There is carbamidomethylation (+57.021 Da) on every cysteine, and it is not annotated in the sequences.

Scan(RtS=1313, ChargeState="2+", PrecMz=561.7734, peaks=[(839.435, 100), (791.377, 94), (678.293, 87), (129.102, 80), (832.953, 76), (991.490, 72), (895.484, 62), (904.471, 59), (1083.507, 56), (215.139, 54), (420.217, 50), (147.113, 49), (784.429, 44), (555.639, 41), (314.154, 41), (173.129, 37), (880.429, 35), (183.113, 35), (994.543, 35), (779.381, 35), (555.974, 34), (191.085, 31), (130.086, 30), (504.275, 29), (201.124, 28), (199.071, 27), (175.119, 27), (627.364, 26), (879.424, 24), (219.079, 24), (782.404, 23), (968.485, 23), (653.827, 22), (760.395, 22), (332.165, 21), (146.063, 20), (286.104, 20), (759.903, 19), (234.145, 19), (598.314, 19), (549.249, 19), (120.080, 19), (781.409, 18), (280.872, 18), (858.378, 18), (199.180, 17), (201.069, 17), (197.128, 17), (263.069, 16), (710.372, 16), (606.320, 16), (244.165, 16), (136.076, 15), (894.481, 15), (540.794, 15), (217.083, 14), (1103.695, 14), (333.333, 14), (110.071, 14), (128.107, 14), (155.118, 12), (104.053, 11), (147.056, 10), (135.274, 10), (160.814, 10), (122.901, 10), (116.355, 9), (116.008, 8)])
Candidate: MSLIEEEGSK (0.99)
Monoisotopic mass: 1121.5274 Da; Intensity explained: 32%; Protein: Glycogen phosphorylase, liver form (PYGL, P06737); Protein positions: 429-438; Precursor neutral mass: 1121.532 Da; Residues whose order the peaks leave open: E6-G8
Ions assigned:
* 147.113 = y1
* 234.145 = y2
* 549.249 = y5
* 678.293 = y6
* 791.377 = y7
* 904.471 = y8
* 991.490 = y9
* 219.079 = b2
* 332.165 = b3
* 129.102 = y1-H2O
* 130.086 = y1-NH3
* 201.069 = b2-H2O
* 314.154 = b3-H2O
* 191.085 = a2
* 104.053 = immonium M

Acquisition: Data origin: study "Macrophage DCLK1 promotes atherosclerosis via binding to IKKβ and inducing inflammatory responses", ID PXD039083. Sample organism: Homo sapiens. Sample details: strain: HEK293T; material: cell lysate immunoprecipitate; genotype: Flag-DCLK1 overexpression; extract: co-immunoprecipitation. Proteolytic enzyme: trypsin. Spectra from Q Exactive Plus, fragmentation method HCD.